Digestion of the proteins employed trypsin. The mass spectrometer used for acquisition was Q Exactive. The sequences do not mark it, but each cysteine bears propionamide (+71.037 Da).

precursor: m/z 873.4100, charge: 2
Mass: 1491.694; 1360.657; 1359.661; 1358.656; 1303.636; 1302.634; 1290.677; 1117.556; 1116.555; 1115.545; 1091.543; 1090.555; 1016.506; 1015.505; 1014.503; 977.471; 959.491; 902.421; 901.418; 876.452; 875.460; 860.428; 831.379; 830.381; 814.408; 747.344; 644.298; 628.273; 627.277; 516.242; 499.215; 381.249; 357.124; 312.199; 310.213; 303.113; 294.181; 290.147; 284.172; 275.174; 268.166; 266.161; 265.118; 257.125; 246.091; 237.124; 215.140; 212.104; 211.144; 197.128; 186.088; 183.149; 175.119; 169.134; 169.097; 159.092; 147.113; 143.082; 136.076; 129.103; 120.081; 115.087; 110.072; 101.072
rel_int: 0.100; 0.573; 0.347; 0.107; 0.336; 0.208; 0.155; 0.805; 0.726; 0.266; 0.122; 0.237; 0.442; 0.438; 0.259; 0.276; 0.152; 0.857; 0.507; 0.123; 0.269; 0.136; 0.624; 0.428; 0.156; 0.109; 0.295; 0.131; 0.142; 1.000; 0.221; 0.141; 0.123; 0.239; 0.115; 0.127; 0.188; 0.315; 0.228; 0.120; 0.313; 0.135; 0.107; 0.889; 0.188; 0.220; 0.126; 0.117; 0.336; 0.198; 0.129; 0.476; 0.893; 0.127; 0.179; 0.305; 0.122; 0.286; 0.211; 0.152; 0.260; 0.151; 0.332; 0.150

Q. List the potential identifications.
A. AANMGWTIAWQPEDR
Confidence: confident

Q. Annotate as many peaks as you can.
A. 101.072 imm. Q, 115.087 a2, 143.082 b2, 159.092 imm. W, 175.119 y1, 257.125 b3, 290.147 y2, 303.113 int NMG, 499.215 y4-NH3, 516.242 y4, 627.277 y5-NH3, 644.298 y5, 830.381 y6, 901.418 y7, 1014.503 y8, 1115.545 y9, 1358.656 y11

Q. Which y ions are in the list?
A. y1, y2, y4, y5, y6, y7, y8, y9 and y11.